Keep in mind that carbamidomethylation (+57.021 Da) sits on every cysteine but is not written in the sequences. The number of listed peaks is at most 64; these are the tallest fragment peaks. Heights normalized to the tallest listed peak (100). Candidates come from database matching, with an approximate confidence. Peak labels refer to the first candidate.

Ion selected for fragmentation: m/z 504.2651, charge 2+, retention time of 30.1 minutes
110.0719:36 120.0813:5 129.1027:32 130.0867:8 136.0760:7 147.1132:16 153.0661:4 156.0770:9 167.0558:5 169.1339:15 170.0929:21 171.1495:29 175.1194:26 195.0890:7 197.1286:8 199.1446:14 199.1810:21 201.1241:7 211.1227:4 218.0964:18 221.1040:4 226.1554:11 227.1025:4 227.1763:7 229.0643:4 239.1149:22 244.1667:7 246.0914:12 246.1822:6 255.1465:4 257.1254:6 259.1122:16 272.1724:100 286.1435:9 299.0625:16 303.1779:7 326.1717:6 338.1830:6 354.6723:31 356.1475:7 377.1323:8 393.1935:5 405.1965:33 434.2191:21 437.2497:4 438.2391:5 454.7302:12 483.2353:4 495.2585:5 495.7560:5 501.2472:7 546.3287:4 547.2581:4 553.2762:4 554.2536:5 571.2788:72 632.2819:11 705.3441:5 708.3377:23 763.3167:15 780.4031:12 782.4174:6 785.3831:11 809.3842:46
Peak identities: 175.1194 -> y1, 303.1779 -> y2, 434.2191 -> y3, 571.2788 -> y4, 286.1435 -> y4++, 708.3377 -> y5, 354.6723 -> y5++, 809.3842 -> y6, 405.1965 -> y6++, 454.7302 -> y7++, 199.1446 -> b2, 437.2497 -> b4, 554.2536 -> y4-NH3, 171.1495 -> a2, 495.2585 -> precursor-H2O++, 495.7560 -> precursor-NH3++, 201.1241 -> internal-VT, 221.1040 -> internal-TH-H2O, 239.1149 -> internal-TH, 338.1830 -> internal-VTH, 110.0719 -> imm H
First choice: VVTHHMQR (confidence 0.99)
Monoisotopic mass: 1006.5131 Da; Precursor error: +2.6 ppm; Matched intensity: 46%; Bonds covered: 7 of 7; Neutral mass: 1006.516 Da; Order not fixed by the main ion series: none

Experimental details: Sample origin: Homo sapiens. Fragmentation method: HCD.